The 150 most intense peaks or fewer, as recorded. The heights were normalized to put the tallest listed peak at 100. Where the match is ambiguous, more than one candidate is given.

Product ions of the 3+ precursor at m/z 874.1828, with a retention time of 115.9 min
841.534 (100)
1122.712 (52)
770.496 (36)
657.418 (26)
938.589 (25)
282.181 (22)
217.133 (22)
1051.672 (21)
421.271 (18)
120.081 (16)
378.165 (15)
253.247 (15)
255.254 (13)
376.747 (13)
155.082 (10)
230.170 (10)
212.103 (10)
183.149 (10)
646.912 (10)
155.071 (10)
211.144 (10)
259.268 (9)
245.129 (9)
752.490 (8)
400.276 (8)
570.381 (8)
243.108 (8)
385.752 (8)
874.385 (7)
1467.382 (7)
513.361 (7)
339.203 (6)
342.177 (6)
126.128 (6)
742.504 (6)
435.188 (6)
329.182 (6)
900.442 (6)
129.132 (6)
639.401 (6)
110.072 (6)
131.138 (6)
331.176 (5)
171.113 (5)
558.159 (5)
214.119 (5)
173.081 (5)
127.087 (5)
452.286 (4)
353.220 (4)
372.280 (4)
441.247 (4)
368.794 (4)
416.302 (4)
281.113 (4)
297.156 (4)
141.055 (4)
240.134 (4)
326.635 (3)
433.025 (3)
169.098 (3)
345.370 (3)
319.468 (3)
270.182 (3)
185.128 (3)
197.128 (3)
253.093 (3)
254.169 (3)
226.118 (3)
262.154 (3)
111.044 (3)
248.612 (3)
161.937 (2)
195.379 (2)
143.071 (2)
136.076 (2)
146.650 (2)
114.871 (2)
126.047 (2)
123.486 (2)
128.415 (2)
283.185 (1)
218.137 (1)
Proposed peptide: [+229.1629]-GIIGSIAPLAIGLVVGANVLAGGPFD, 90%
Mods: a TMT 6/10/11-plex tag on the N-terminus
Theoretical neutral mass: 2619.5203 Da
Explained intensity: 71%
Backbone bonds with an ion: 12 of 25
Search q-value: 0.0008
From protein: Probable aquaporin TIP-type (KIW84_061473, A0A9D4W353)
Position in protein: 169-194
Observed mass: 2619.527 Da
Specificity: one end was not made by the enzyme
Ion assignments: 120.081: imm F; 126.128: tag reporter; 127.087: int GP-28; 129.132: tag reporter; 131.138: tag reporter; 155.082: int GP; 169.098: int AP; 171.113: int IG; 183.149: int PL-28; 185.128: int IA; 211.144: int PL; 212.103: int GGP; 214.119: int NV; 217.133: int PF-28; 218.137: int PF-28 isotope; 230.170: whole tag; 243.108: int GAN; 245.129: int PF; 270.182: int GLV; 281.113: y2; 282.181: int IAP; 283.185: int IAP isotope; 329.182: int GSIA; 342.177: int VGAN; 353.220: int APLA; 372.280: a2; 378.165: y3; 400.276: b2; 435.188: y4; 452.286: int PLAIG; 513.361: b3; 570.381: b4; 639.401: b5-18; 657.418: b5; 742.504: a6; 752.490: b6-18; 770.496: b6; 841.534: b7; 938.589: b8; 1051.672: b9; 1122.712: b10

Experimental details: The sample under study is from Lathyrus oleraceus subsp. oleraceus. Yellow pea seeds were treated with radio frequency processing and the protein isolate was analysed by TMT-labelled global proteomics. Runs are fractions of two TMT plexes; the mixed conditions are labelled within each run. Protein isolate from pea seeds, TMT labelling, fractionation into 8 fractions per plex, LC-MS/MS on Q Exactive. Digestion enzyme: trypsin. Source instrument: Q Exactive.